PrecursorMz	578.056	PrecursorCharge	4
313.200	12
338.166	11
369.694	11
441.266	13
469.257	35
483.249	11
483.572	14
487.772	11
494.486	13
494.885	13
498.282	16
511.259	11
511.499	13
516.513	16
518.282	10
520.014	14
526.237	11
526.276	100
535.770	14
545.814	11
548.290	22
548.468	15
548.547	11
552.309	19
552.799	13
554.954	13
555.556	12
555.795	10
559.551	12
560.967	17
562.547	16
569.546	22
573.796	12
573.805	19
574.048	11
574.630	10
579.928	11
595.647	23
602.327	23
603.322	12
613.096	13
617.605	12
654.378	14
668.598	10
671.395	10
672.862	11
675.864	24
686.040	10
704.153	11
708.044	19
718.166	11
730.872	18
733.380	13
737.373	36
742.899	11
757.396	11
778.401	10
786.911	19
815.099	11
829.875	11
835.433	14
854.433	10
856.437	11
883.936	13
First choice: RTPNGPNIDKKEDLEGKNNLG
How sure: fairly high, 90%
Close rivals: -
Modified residues: none; Monoisotopic mass: 2308.1771 Da; Explained intensity: 38%; Bond coverage: 7 of 20; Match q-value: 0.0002; Precursor neutral mass: 2308.195 Da
Assigned peaks: b4 = 469.257; b9²⁺ = 483.249; a5 = 498.282; b5 = 526.276; y10-H2O²⁺ = 535.770; prec-NH3⁴⁺ = 573.796; prec-NH3⁴⁺ iso1 = 574.048; y6 = 602.327; y12²⁺ = 672.862; b12²⁺ = 675.864; b13²⁺ = 733.380; b7 = 737.373; y14-NH3²⁺ = 778.401; y14²⁺ = 786.911; y15-NH3²⁺ = 835.433; b15²⁺ = 854.433; y16-NH3²⁺ = 883.936

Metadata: This sample is of Mus musculus origin. No protease step here; the peptides were measured undigested. For these measurements the instrument was timsTOF HT.